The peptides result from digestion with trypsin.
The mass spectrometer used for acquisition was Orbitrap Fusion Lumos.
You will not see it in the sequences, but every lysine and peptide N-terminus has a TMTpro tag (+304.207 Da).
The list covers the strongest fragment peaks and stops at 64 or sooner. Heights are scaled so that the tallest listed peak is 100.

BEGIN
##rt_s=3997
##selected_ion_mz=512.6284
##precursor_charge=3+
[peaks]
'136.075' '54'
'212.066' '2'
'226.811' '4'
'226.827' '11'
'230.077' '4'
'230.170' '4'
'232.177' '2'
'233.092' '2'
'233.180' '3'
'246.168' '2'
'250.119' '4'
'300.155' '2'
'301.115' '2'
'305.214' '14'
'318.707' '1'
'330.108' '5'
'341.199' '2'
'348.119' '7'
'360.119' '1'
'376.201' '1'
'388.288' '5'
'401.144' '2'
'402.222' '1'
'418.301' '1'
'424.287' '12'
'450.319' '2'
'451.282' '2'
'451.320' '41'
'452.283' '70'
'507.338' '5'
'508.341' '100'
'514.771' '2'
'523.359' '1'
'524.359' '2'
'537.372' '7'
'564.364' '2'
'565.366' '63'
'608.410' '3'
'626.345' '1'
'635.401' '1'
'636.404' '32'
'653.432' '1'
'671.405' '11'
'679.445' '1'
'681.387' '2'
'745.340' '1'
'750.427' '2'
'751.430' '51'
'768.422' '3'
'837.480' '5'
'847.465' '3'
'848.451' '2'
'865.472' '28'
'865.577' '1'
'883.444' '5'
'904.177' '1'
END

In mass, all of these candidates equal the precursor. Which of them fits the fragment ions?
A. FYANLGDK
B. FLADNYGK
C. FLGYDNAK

Chosen: B (FLADNYGK). The b and y ion matches total 2 for A, 8 for B and 6 for C.

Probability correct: 0.99
Ions assigned: 508.34: y2; 452.28: b1; 565.37: b2; 136.08: imm(Y); 751.43: b4; 451.32: y1; 636.40: b3; 865.47: b5; 305.21: whole tag; 424.29: a1; 671.41: y3; 537.37: a2; 837.48: a5; 883.44: y5-NH3; 230.08: int. DN; 608.41: a3; 768.42: y4-NH3; 847.47: b5-H2O; 300.16: int. LAD; 848.45: b5-NH3; 301.12: int. ADN